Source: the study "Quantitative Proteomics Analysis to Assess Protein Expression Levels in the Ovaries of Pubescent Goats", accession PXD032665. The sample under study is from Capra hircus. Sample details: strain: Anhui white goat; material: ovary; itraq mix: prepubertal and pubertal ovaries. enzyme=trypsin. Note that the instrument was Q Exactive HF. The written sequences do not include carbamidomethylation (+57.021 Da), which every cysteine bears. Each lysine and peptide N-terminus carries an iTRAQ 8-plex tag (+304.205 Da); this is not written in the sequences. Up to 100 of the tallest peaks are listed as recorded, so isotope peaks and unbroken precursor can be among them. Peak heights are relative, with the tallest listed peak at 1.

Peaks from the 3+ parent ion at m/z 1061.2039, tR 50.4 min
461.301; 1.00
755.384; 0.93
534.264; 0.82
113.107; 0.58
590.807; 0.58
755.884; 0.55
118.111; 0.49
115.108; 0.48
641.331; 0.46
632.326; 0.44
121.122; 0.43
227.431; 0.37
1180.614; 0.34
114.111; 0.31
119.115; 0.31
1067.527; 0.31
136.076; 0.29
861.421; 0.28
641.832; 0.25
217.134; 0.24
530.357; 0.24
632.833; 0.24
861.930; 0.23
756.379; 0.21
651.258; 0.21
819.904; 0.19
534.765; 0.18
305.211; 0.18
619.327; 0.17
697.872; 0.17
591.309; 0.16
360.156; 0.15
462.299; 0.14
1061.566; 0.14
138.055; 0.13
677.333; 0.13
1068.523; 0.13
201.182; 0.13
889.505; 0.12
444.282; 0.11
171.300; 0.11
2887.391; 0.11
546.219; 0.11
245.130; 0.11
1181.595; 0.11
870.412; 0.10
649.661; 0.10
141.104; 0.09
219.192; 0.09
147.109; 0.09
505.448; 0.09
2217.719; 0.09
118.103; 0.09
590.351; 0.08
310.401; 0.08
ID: RPCFSDLTLDETYVPKPFDGES
Confidence in the match: high, 90%
Calculated mass: 3180.5899 Da; Error: -0.0 ppm; Share of listed intensity explained: 76%; Cleavages seen: 7 of 21; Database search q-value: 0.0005; Measured neutral mass: 3180.590 Da; Peptide ends: one end was not made by the enzyme
Ions assigned:
y(6) 651.258
b(6) 1067.527
b(6) 2+ 534.264
b(7) 1180.614
b(7) 2+ 590.807
b(8) 2+ 641.331
b(9) 2+ 697.872
b(10) 2+ 755.384
b(11) 2+ 819.904
b(8)-H2O 2+ 632.326
b(12)-H2O 2+ 861.421
internal PF-CO 217.134
internal PF 245.130
internal PFD 360.156
internal PK 530.357
internal PFDGE 546.219
internal PKPFD 889.505
Imm-Y 136.076
cleaved tag 305.211
tag reporter 113.107
tag reporter 114.111
tag reporter 115.108
tag reporter 118.103
tag reporter 118.111
tag reporter 119.115
tag reporter 121.122
b(6) 2+ 13C 534.765
b(7) 2+ 13C 591.309
b(8)-H2O 2+ 13C 632.833
b(8) 2+ 13C 641.832
b(10) 2+ 13C 755.884
b(10) 2+ 13C2 756.379
b(12)-H2O 2+ 13C 861.930
b(6) 13C 1068.523